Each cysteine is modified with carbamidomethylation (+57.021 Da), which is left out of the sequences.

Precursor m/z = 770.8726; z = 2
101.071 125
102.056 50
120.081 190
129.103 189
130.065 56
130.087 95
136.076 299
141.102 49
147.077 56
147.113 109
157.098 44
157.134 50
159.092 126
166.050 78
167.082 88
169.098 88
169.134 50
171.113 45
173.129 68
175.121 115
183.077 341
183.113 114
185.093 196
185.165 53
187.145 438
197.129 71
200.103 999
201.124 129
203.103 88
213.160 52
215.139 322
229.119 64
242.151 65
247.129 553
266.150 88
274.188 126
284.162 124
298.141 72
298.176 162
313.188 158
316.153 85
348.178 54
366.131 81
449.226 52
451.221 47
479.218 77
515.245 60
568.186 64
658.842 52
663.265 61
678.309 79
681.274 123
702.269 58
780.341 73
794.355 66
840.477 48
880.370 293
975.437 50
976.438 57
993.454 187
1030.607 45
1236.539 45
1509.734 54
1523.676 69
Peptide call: AQLSDYSDIVTTLD
P(correct): 99%
Theoretical neutral mass: 1539.7304 Da
Error: +0.1 ppm
Share of listed intensity explained: 65%
Cleavages seen: 9 of 13
Protein: Double-strand-break repair protein rad21 homolog (RAD21, O60216)
Residues: 339-352
Species: Homo sapiens
Neutral mass: 1539.731 Da
Residues the ladder does not order: A1-Q2, S4-D5, S7-D8, L13-D14
Fragment annotation: 101.071 [imm. Q], 136.076 [imm. Y], 173.129 [int(LS-CO)], 183.077 [b2-NH3], 183.113 [int(LS-H2O)], 185.093 [int(TT-H2O)], 185.165 [int(IV-CO)], 187.145 [int(TL-CO)], 197.129 [int(TL-H2O)], 200.103 [b2], 201.124 [int(LS)], 203.103 [int(TT)], 213.160 [int(IV)], 215.139 [int(TL)], 229.119 [y2-H2O], 242.151 [int(QL)], 247.129 [y2], 298.141 [int(LSD-H2O)], 313.188 [b3], 316.153 [int(LSD)], 348.178 [y3], 366.131 [int(SDY)], 449.226 [y4], 479.218 [int(LSDY)], 515.245 [b5], 678.309 [b6], 880.370 [b8], 975.437 [b9-H2O], 976.438 [b9-H2O isotope], 993.454 [b9]

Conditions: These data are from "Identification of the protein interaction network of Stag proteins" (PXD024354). Derived from Homo sapiens. Conditions of this sample: strain: HCT116 RAD21-mAID-mClover OsTIR1; material: chromatin-bound protein immunoprecipitate. Protein cleavage by trypsin. Which instrument? Q Exactive. The peak lists were processed by MaxQuant, which moves fragments of known charge to their 1+ m/z.